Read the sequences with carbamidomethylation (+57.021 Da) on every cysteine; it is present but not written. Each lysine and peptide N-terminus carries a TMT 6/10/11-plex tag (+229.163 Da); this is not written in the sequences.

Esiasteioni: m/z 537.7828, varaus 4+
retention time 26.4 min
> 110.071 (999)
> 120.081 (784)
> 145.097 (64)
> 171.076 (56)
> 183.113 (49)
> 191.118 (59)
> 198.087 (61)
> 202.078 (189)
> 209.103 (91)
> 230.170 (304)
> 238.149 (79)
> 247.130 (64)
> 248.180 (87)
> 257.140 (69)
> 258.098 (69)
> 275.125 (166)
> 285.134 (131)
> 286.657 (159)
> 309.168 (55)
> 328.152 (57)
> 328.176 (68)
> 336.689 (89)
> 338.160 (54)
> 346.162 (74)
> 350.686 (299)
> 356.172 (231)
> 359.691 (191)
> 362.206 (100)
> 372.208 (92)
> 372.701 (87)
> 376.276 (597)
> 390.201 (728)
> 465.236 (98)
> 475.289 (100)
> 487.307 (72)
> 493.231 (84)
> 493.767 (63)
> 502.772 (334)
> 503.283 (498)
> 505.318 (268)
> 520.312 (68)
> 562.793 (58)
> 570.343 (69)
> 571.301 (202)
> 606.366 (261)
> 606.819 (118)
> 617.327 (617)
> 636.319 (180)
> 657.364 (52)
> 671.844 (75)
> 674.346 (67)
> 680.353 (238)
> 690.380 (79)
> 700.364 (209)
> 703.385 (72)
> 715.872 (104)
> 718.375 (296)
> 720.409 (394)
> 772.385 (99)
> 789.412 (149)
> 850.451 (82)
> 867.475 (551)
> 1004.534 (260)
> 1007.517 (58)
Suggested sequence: CLNTAFAHHFNTEK
Posterior probability: 99%
Alternative assignments: none found
Chemical formula: C90[13C]8H148N24[15N]2O26S
Monoisotopic mass: 2147.0988 Da
Mass error: +1.5 ppm
Bonds covered: 13 of 13
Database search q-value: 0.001
Fragment ions:
- 110.071: imm. H
- 120.081: imm. F
- 209.103: int(AH)
- 230.170: whole tag
- 247.130: int(HH-CO)
- 257.140: int(HF-CO)
- 275.125: int(HH)
- 285.134: int(HF)
- 346.162: int(AHH)
- 356.172: int(FAH)
- 362.206: a1
- 376.276: y1
- 390.201: b1
- 475.289: a2
- 487.307: y2-H2O
- 493.231: int(FAHH)
- 493.767: y6-H2O++
- 502.772: y6++
- 503.283: b2
- 505.318: y2
- 562.793: y7-NH3++
- 571.301: y7++
- 606.366: y3
- 606.819: y8++
- 617.327: b3
- 671.844: y9-NH3++
- 680.353: y9++
- 690.380: a4
- 700.364: b4-H2O
- 703.385: y4-NH3
- 715.872: y10++
- 718.375: b4
- 720.409: y4
- 772.385: b5-NH3
- 789.412: b5
- 850.451: y5-NH3
- 867.475: y5
- 1004.534: y6
- 1007.517: b7

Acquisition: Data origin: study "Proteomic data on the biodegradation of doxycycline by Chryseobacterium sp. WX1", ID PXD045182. Organism of origin: Chryseobacterium sp. P567. Sample details: strain: WX1; material: cells; time: 24 h; medium: doxycycline degradation medium. Digestion was done with trypsin. Note that the data were acquired on Orbitrap Exploris 480 with HCD fragmentation.